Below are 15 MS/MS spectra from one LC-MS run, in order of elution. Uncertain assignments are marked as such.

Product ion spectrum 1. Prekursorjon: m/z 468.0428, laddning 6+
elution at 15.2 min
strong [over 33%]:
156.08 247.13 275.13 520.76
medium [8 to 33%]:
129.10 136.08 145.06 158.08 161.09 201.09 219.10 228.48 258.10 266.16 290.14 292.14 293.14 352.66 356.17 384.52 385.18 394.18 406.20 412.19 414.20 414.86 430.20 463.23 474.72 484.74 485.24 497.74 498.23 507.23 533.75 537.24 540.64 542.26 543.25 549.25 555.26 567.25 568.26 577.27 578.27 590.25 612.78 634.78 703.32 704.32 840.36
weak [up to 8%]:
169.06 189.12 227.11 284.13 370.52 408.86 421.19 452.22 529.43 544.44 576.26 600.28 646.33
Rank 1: SGQSSRGERHGSSSGSSSHYGQHGSGSR
Assignment confidence: 60%
Observed mass: 2802.213 Da
Peak labels:
136.08 → imm. Y
145.06 → b2+
293.14 → b6-H2O++
356.17 → y7-NH3++
406.20 → y4+
463.23 → y5+
474.72 → y9++
543.25 → y10++
600.28 → y6+

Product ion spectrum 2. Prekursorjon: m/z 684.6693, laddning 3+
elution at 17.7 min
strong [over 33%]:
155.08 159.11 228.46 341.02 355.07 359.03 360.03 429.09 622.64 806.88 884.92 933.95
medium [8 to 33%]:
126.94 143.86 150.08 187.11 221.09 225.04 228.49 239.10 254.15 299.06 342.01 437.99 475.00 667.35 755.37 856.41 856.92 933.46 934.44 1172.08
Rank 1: SVPGVCGASQTHQKPQNGEK
Assignment confidence: 90%
Chemical formula: C84H138N28O30S | Mass error: +0.3 ppm | Bonds covered: 5 of 19 | Protein: Probable ATP-dependent RNA helicase DDX52 (DDX52, Q9Y2R4) | Observed mass: 2050.986 Da
Peak labels:
159.11 → a2+
187.11 → b2+
254.15 → internal VPG
622.64 → y18+++
755.37 → y14++
806.88 → y15++
856.41 → y16++
856.92 → y16++ isotope
884.92 → y17++
933.46 → y18++

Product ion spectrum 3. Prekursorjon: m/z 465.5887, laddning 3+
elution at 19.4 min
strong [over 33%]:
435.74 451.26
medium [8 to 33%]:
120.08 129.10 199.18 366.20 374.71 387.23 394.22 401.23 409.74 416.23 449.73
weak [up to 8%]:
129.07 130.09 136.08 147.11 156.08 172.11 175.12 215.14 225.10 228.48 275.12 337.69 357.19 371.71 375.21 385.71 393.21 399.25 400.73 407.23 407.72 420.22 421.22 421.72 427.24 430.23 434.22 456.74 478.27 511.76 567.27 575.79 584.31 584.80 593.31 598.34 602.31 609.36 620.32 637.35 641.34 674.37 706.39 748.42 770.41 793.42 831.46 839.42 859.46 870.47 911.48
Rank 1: LLEQYKEESKK
Assignment confidence: 90%
Chemical formula: C62H103N15O21 | Mass error: -0.7 ppm | Bonds covered: 6 of 10 | Protein: Heterogeneous nuclear ribonucleoprotein U (HNRNPU, Q00839) | Observed mass: 1393.744 Da
Peak labels:
129.10 → y1-H2O+
130.09 → y1-NH3+
136.08 → imm. Y
147.11 → y1+
199.18 → a2+
366.20 → y6-NH3++
374.71 → y6++
511.76 → y8-NH3++
575.79 → y9-H2O++
584.80 → y9++
602.31 → y5-H2O+
620.32 → y5+
641.34 → y10++
748.42 → y6+
911.48 → y7+

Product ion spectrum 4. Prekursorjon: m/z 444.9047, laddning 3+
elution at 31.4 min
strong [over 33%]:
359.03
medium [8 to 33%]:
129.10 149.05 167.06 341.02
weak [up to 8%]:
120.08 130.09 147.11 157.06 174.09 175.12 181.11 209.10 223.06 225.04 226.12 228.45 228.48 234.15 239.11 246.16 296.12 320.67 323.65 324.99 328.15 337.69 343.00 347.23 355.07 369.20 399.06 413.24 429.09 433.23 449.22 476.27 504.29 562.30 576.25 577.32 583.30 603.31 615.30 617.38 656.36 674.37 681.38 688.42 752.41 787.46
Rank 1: NSSEKLPTELSK
Assignment confidence: 90%
Chemical formula: C56H97N15O22 | Mass error: -0.7 ppm | Bonds covered: 7 of 11 | Protein: Coilin (COIL, P38432) | Observed mass: 1331.692 Da
Peak labels:
129.10 → y1-H2O+
130.09 → y1-NH3+
147.11 → y1+
174.09 → a2+
234.15 → y2+
337.69 → y6++
347.23 → y3+
476.27 → y4+
577.32 → y5+
656.36 → y6-H2O+
674.37 → y6+
787.46 → y7+

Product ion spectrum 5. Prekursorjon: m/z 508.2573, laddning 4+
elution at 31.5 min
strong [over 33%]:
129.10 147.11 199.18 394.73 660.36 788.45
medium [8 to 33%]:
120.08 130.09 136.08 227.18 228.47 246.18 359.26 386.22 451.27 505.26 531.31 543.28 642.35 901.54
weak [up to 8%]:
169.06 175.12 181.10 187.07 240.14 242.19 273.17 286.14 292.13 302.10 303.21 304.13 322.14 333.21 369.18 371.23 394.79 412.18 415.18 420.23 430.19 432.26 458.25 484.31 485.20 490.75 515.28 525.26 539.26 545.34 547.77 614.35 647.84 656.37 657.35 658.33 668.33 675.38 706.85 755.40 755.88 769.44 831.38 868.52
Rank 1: unknown
Observed mass: 2029.000 Da
Some peaks fit a peptide that may have been co-isolated: LIKEGDIVK/2 at m/z 507.81, with y1+ 147.11, b2+ 227.18, y2+ 246.18, y3+ 359.26, b4+ 484.31, y5+ 531.31, b6+ 656.37, y6+ 660.36, b7+ 769.44, y7+ 788.45, b8+ 868.52, y8+ 901.54

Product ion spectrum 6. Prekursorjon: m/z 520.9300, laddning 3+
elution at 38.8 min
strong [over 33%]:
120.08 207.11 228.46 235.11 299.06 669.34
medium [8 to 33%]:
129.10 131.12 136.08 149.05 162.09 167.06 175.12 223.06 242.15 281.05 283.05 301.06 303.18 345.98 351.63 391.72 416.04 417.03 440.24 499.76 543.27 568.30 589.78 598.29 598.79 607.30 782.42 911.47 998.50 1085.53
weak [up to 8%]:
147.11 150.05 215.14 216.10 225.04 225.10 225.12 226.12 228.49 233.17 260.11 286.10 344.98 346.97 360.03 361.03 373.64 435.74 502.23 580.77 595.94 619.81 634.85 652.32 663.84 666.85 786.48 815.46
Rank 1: SFIQSSELTQHQR
Assignment confidence: 99%
Chemical formula: C66H105N21O23 | Mass error: -0.7 ppm | Bonds covered: 11 of 12 | Protein: Zinc finger protein 629 (ZNF629, Q9UEG4) | Observed mass: 1559.768 Da
Peak labels:
120.08 → imm. F
175.12 → y1+
207.11 → a2+
215.14 → internal LT
216.10 → internal QS
235.11 → b2+
242.15 → internal IQ
303.18 → y2+
391.72 → y6++
440.24 → y3+
499.76 → y8++
543.27 → y9++
568.30 → y4+
598.29 → y10-H2O++
598.79 → y10-NH3++
607.30 → y10++
652.32 → y5-NH3+
663.84 → y11++
669.34 → y5+
782.42 → y6+
911.47 → y7+
998.50 → y8+
1085.53 → y9+

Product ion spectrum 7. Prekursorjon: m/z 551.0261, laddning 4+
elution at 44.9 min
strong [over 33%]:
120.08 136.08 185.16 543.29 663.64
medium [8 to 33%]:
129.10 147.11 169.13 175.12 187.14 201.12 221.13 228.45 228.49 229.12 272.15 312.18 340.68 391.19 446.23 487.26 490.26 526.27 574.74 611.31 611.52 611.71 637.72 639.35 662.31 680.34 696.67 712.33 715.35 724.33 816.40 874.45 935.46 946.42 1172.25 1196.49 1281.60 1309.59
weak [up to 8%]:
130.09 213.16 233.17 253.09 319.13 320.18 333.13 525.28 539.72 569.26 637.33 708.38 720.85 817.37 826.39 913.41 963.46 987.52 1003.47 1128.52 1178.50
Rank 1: LVSSLREEDEYSIHPPSSR
Assignment confidence: 90%
Chemical formula: C94H149N27O34 | Mass error: -0.3 ppm | Bonds covered: 6 of 18 | Protein: Peroxisome assembly protein 12 (PEX12, O00623) | Observed mass: 2200.075 Da
Peak labels:
136.08 → imm. Y
175.12 → y1+
185.16 → a2+
201.12 → internal SL
213.16 → b2+
272.15 → y5++
340.68 → y6++
446.23 → y4+
525.28 → y5-H2O+
526.27 → y5-NH3+
543.29 → y5+
663.64 → y17+++
680.34 → y6+
696.67 → y18+++

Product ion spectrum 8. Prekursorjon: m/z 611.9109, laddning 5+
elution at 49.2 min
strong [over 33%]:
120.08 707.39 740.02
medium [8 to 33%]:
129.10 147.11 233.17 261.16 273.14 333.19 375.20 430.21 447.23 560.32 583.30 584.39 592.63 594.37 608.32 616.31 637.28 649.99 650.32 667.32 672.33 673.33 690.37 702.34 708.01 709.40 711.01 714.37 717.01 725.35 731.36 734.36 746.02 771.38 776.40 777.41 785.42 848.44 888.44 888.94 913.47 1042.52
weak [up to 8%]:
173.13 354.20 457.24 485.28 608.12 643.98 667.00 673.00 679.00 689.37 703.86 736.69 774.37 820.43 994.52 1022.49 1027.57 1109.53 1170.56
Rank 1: LRESEGLQEQKENPHATSNSIFINWK
Assignment confidence: 99%
Chemical formula: C133H207N39O44 | Mass error: +0.7 ppm | Bonds covered: 18 of 25 | Protein: Testis-expressed protein 10 (TEX10, Q9NXF1) | Observed mass: 3054.518 Da
Peak labels:
120.08 → imm. F
129.10 → y1-H2O+
147.11 → y1+
233.17 → internal IF-CO
261.16 → internal IF
333.19 → y2+
354.20 → y5++
375.20 → internal FIN
430.21 → y3-NH3+
447.23 → y3+
457.24 → b8++
560.32 → y4+
592.63 → b15+++
616.31 → b16+++
649.99 → b17+++
650.32 → b17+++ isotope
672.33 → b6+
679.00 → b18+++
690.37 → y5-NH3+
707.39 → y5+
714.37 → b12++
717.01 → b19+++
746.02 → b20+++
771.38 → b13++
785.42 → b7+
888.44 → b15++
913.47 → b8+
1042.52 → b9+
1109.53 → b20-H2O++
1170.56 → b10+

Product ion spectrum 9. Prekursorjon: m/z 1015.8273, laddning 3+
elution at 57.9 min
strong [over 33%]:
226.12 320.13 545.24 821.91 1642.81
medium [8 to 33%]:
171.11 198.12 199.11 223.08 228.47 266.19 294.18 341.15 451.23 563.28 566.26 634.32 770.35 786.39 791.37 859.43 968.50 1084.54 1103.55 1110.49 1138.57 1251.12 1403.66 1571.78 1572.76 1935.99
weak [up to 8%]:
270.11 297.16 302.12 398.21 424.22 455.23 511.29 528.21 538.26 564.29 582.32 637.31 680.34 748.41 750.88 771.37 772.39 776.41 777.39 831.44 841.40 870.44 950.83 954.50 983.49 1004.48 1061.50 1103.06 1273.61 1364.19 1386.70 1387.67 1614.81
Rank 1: TPAQLAGHMQTHLGGAAPPVPGDAPQPQPTC
Assignment confidence: 99%
Chemical formula: C131H205N39O41S2 | Mass error: +0.1 ppm | Bonds covered: 16 of 30 | Protein: Isoform 2 of Myc-associated zinc finger protein (MAZ, P56270-2) | Observed mass: 3044.460 Da
Peak labels:
171.11 → a2+
198.12 → internal PQ-CO
199.11 → b2+
223.08 → y2+
226.12 → internal PQ
270.11 → internal PGD
294.18 → internal PPV
297.16 → internal PAQ
302.12 → y3-H2O+
320.13 → y3+
341.15 → internal PGDA
398.21 → b4+
424.22 → internal PQPT
451.23 → internal PQPQ
511.29 → b5+
528.21 → y5-NH3+
545.24 → y5+
563.28 → internal PPVPGD
566.26 → internal PGDAPQ
637.31 → b12++
748.41 → a8+
750.88 → b15++
770.35 → y7+
776.41 → b8+
777.39 → b16-H2O++
786.39 → b16++
821.91 → b17++
870.44 → b18++
968.50 → b20++
1061.50 → y22-NH3++
1103.06 → b23++
1110.49 → y11+
1138.57 → b24++
1251.12 → b26++
1273.61 → b12+
1386.70 → b13+
1403.66 → y14+
1571.78 → b16+
1642.81 → b17+
1935.99 → b20+

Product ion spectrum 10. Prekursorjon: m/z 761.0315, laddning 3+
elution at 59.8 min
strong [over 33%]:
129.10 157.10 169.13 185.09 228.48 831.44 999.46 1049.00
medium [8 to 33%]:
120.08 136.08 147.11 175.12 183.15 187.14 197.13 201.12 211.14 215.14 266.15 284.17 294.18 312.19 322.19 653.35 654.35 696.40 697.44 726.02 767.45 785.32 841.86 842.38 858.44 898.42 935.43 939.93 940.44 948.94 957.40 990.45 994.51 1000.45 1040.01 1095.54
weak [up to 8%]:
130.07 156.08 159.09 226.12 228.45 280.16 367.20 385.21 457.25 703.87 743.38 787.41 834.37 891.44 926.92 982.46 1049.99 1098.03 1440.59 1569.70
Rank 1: SPVTTLLECM[+15.9949]HKLGNSCEFR
Assignment confidence: 90%
Chemical formula: C96H157N27O31S3 | Mass error: +1.1 ppm | Bonds covered: 7 of 19 | Protein: Double-stranded RNA-specific adenosine deaminase (ADAR, P55265) | Observed mass: 2280.073 Da
Peak labels:
120.08 → imm. F
157.10 → a2+
169.13 → internal PV-CO
175.12 → y1+
185.09 → b2+
187.14 → internal TL-CO
197.13 → internal PV
201.12 → internal VT
215.14 → internal TL
226.12 → y3++
266.15 → b3-H2O+
284.17 → b3+
322.19 → y2+
367.20 → b4-H2O+
385.21 → b4+
898.42 → y15++
939.93 → y16-H2O++
948.94 → y16++
990.45 → y17-H2O++
999.46 → y17++
1040.01 → y18-H2O++
1049.00 → y18++

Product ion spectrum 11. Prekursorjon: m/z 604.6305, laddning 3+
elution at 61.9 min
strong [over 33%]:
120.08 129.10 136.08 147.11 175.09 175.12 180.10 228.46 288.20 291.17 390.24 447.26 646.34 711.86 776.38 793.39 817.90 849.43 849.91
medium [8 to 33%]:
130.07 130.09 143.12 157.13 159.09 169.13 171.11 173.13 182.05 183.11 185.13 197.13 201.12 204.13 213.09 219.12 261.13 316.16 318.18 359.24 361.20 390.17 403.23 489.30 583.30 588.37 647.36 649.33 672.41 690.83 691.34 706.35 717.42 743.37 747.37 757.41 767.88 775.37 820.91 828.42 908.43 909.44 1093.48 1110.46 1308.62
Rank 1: LM[+15.9949]EMGFSRGDALEALR
Assignment confidence: 99%
Chemical formula: C76H126N22O25S2 | Mass error: -0.5 ppm | Bonds covered: 8 of 15 | Protein: Ubiquitin-associated domain-containing protein 2 (UBAC2, Q8NBM4) | Observed mass: 1810.870 Da
Peak labels:
120.08 → imm. F
175.12 → y1+
197.13 → b2-CH4SO+
261.13 → b2+
288.20 → y2+
359.24 → y3+
390.17 → b3+
583.30 → parent-CH4SO+++
646.34 → y12++
672.41 → y6+
711.86 → y13++
767.88 → y14-NH3++
776.38 → y14++
817.90 → y15-CH4SO++
849.91 → y15++

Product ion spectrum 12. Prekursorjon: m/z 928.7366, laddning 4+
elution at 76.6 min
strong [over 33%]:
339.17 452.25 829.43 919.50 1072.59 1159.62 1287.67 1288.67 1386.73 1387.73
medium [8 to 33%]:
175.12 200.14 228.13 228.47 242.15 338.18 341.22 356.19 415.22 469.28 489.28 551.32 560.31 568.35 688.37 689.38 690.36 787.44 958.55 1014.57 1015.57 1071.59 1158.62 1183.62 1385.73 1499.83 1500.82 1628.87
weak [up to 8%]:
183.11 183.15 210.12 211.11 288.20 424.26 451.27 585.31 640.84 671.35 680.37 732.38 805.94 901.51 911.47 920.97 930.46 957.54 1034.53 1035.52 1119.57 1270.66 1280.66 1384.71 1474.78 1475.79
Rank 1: AVPIPPHPIYIPPSMM[+15.9949]EHTLPPPPSGLPFNAQPR
Assignment confidence: 70%
Also possible: AVPIPPHPIYIPPSM[+15.9949]MEHTLPPPPSGLPFNAQPR [20%]
Same sequence; the site is what is uncertain.
Protein: U2 snRNP-associated SURP motif-containing protein (U2SURP, O15042) | Observed mass: 3710.917 Da
Peak labels (top candidate):
175.12 → y1+
415.22 → y7++
585.31 → y5+
640.84 → y12++
680.37 → y13-H2O++
689.38 → y13++
732.38 → y6+
805.94 → b15++
829.43 → y7+
1119.57 → b20++
1183.62 → y11+
1280.66 → y12+
1385.73 → b26++
1474.78 → y14+
1475.79 → y14+ isotope

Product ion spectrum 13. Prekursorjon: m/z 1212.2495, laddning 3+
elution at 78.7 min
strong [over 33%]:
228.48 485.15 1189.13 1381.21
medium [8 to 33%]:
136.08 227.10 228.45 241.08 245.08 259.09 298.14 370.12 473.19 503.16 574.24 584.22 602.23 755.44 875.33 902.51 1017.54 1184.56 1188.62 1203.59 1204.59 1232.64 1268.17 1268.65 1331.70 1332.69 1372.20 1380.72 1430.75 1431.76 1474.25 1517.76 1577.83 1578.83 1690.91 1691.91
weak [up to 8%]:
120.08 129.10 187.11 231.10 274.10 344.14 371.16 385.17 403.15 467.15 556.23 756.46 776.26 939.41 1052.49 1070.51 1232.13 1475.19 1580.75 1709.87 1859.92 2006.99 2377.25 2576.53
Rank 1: EEEDVSGEPEASPSADTTILFVKGEDFPANNIVK
Assignment confidence: 90%
Chemical formula: C158H244N38O60 | Mass error: +1.6 ppm | Bonds covered: 14 of 33 | Protein: Translocon-associated protein subunit alpha (SSR1, P43307) | Observed mass: 3633.727 Da
Peak labels:
120.08 → imm. F
129.10 → y1-H2O+
231.10 → a2+
241.08 → b2-H2O+
259.09 → b2+
274.10 → internal SGE
298.14 → internal PEA
344.14 → internal EDV
370.12 → b3-H2O+
371.16 → internal SGEP
385.17 → internal PEAS
473.19 → internal EEDV
485.15 → b4-H2O+
503.16 → b4+
574.24 → a5+
584.22 → b5-H2O+
602.23 → b5+
755.44 → y7+
875.33 → b8+
902.51 → y8+
1017.54 → y9+
1188.62 → y22++
1189.13 → y22++ isotope
1203.59 → y11+
1232.13 → y23++
1331.70 → y12+
1332.69 → y12+ isotope
1372.20 → y26-NH3++
1380.72 → y26++
1430.75 → y13+
1431.76 → y13+ isotope
1577.83 → y14+
1690.91 → y15+
1691.91 → y15+ isotope

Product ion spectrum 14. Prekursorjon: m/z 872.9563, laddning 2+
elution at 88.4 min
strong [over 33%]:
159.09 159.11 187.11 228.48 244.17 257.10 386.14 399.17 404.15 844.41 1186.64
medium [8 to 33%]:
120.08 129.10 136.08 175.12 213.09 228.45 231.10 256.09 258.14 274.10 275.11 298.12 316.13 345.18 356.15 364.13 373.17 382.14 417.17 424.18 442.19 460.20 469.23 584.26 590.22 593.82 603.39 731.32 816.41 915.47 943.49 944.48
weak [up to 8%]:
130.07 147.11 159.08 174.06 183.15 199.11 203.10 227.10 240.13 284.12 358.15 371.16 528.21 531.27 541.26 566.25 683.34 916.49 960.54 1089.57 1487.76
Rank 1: SVASDVPEELDFLVPK
Assignment confidence: 99%
Chemical formula: C79H125N17O27 | Mass error: +2.8 ppm | Bonds covered: 9 of 15 | Protein: Zinc finger protein 638 (ZNF638, Q14966) | Observed mass: 1743.898 Da
Peak labels:
120.08 → imm. F
129.10 → y1-H2O+
147.11 → y1+
159.11 → a2+
187.11 → b2+
240.13 → b3-H2O+
244.17 → y2+
256.09 → internal ASD-H2O
258.14 → b3+
274.10 → internal ASD
345.18 → b4+
356.15 → internal PEE
373.17 → internal VASD
442.19 → b5-H2O+
460.20 → b5+
469.23 → internal PEEL
541.26 → b6-H2O+
584.26 → internal PEELD
593.82 → y10++
603.39 → y5+
731.32 → internal PEELDF
960.54 → y8+
1186.64 → y10+
1487.76 → y13+

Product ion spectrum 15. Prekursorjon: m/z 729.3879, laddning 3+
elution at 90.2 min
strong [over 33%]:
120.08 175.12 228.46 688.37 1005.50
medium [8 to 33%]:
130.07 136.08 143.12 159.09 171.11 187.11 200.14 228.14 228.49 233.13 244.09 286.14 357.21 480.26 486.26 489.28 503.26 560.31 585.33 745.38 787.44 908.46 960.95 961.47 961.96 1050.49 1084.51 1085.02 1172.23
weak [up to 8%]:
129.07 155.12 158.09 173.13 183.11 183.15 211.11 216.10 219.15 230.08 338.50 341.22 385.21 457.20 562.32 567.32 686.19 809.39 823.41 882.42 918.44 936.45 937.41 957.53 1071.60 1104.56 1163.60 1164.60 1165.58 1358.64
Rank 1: VADVVTPLWTVPYAEQLER
Assignment confidence: 99%
Chemical formula: C101H156N24O30 | Mass error: -0.0 ppm | Bonds covered: 9 of 18 | Protein: tRNA (uracil-5-)-methyltransferase homolog A (TRMT2A, Q8IZ69) | Observed mass: 2185.142 Da
Peak labels:
136.08 → imm. Y
143.12 → a2+
158.09 → y1-NH3+
159.09 → imm. W
171.11 → b2+
175.12 → y1+
286.14 → b3+
357.21 → a4+
385.21 → b4+
503.26 → y8++
567.32 → b6-H2O+
585.33 → b6+
745.38 → y6+
908.46 → y7+
1005.50 → y8+
1104.56 → y9+

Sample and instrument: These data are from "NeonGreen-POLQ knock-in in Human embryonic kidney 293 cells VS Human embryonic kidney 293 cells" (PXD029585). Sample origin: Homo sapiens. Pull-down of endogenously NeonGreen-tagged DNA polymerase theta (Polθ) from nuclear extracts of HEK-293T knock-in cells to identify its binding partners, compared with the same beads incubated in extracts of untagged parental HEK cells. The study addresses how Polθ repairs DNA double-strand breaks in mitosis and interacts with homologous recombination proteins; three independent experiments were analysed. The protease here was trypsin. Peptides were fragmented with HCD and the spectra were recorded on Orbitrap Exploris 480.